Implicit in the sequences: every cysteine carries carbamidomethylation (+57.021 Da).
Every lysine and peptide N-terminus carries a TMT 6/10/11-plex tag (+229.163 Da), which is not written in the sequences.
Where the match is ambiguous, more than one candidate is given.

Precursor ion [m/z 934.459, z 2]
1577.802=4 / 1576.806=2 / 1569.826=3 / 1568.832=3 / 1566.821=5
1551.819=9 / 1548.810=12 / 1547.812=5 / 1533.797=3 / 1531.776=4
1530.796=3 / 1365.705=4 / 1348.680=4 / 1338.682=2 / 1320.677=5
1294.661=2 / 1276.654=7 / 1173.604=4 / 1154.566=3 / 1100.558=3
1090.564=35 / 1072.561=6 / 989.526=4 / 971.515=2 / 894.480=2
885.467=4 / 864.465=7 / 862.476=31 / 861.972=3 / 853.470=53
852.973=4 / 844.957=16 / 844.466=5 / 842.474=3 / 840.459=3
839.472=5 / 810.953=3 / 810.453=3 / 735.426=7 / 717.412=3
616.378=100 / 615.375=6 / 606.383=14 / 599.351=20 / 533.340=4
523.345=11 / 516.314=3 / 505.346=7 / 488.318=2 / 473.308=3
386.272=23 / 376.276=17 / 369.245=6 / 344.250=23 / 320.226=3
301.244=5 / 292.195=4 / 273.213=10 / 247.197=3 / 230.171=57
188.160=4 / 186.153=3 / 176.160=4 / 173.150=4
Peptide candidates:
* RFT(ph)PEEEM(ox)FK 99%
Molecular formula: C75[13C]8H129N16[15N]2O26PS
Matched intensity: 48%
Cleavages seen: 5 of 9
Protein: Ankyrin-2 (Ank2, Q8C8R3)
Position in protein: 2540-2549
Species: Mus musculus
Fragment matches:
cleaved tag	230.171
y1	376.276
b1	386.272
a2	505.346
b2-NH3	516.314
y2	523.345
b2	533.340
y3-CH4SO	606.383
b3-H3PO4	616.378
y4-CH4SO	735.426
b5-H3PO4	842.474
y5-CH4SO	864.465
prec-H3PO4²⁺	885.467
b6-H3PO4	971.515
y7-CH4SO	1090.564
b7-H3PO4	1100.558
y7	1154.566

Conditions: The sample analysed here came from Mus musculus. Experimental condition: material: cultured cortical neurons; time: 14-15 days in vitro; medium: Basal Medium Eagle with B-27, FBS, glucose, L-glutamine; extract: phosphopeptide enrichment; mixed conditions: control vector (channels 126-128C) and Slk knockdown shRNA (channels 129N-131). The protease here was trypsin. Instrument and fragmentation method: Q Exactive, HCD.